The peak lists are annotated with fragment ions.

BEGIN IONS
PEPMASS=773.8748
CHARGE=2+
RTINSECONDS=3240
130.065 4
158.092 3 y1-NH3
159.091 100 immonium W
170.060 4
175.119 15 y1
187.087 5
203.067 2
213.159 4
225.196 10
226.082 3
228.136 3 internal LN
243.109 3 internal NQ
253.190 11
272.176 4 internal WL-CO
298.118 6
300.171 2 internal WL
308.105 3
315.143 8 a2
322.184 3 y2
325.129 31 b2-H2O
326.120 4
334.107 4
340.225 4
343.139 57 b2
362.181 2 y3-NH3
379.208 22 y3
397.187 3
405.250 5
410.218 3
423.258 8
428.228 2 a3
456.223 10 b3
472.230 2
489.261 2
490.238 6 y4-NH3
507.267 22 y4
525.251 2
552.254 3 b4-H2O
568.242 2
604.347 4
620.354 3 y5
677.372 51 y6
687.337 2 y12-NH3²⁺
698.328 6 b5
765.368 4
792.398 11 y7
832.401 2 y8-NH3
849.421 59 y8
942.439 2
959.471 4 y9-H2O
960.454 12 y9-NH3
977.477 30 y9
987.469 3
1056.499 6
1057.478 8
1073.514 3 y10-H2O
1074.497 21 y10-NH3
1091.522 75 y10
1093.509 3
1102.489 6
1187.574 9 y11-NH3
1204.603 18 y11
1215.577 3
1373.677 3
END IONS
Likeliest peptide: [Formyl]-QWLNQGDGIQGFR (prob. 0.90)
Mods: formylation on the N-terminus | Bond coverage: 11 of 12 | Species: Mus musculus | Neutral mass: 1545.735 Da

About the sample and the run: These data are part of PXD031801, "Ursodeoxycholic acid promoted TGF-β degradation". This sample is of Mus musculus origin. Recorded for this sample: strain: HEK293T; material: immunoprecipitate from cells. Proteolysis was carried out with trypsin. Instrument = Orbitrap Fusion Lumos; fragmentation = HCD.